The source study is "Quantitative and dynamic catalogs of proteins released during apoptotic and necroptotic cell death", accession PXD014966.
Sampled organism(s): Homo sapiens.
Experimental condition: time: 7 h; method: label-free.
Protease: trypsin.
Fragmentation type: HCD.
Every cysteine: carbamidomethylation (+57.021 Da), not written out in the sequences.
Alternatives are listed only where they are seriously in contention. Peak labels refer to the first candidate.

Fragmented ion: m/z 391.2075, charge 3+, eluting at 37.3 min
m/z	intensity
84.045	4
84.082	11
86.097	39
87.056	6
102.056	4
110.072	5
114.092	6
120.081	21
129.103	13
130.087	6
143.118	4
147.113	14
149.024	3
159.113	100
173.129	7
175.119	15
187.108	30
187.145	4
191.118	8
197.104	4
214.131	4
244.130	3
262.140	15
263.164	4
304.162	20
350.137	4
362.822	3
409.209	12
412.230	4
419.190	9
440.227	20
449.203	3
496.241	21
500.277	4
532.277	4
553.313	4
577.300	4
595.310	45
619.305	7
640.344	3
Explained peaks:
175.12	y1
304.16	y2
419.19	y3
532.28	y4
619.31	y5
214.13	b2
440.23	b4
553.31	b5
640.34	b6
197.10	b2-NH3
412.23	a4
84.05	imm(E-H2O)
86.10	imm(L/I)
102.06	imm(E)
Sequence: GRPEISLDER, firm, 99%
Mods: none
Formula: C48H82N16O18
Theoretical neutral mass: 1170.5993 Da
Precursor error: +1.2 ppm
Explained intensity: 29%
Backbone bonds with an ion: 7 of 9
Organism: Homo sapiens
Order not shown by the fragments: G1-R2, P3-E4